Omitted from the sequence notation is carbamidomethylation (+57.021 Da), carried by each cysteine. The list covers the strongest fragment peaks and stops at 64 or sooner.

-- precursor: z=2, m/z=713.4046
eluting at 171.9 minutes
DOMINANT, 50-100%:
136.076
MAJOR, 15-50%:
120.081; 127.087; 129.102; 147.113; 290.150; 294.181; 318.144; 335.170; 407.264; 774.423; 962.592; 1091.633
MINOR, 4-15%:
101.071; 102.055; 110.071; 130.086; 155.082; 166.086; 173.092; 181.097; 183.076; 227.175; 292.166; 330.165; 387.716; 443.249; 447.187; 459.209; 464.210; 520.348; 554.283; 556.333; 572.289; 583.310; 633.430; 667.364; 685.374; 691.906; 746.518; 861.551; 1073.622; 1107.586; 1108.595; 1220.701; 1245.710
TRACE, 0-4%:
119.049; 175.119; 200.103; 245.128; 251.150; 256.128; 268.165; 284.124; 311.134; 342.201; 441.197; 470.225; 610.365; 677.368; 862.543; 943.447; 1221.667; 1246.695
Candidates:
  (carb)-YKETDLLILFK (secure, 98%)
Backbone bonds with an ion: 10 of 10; Precursor neutral mass: 1424.795 Da; Order taken from the database: none
Peak identities: 102.055 = Imm-E; 120.081 = Imm-F; 129.102 = y1-H2O; 130.086 = y1-NH3; 136.076 = Imm-Y; 147.113 = y1; 227.175 = int. LL; 294.181 = y2; 318.144 = b2-NH3; 330.165 = int. TDL; 335.170 = b2; 342.201 = int. DLL; 407.264 = y3; 443.249 = int. TDLL; 447.187 = b3-NH3; 459.209 = int. ETDL; 464.210 = b3; 520.348 = y4; 610.365 = y10++; 633.430 = y5; 746.518 = y6; 861.551 = y7; 962.592 = y8; 1073.622 = y9-H2O; 1091.633 = y9

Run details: Biological source: Homo sapiens. Allele-specific transcription factor binding at colorectal cancer risk SNPs was mapped by DNA pulldown of nuclear extracts from colorectal cancer cell lines with reference or alternate allele oligonucleotides, followed by quantitative proteomics. The design compares the two alleles of each SNP, with rs1800734 studied in most depth across three cell lines. The sample: strain: LoVo. Digestion: trypsin. Frag. method: HCD.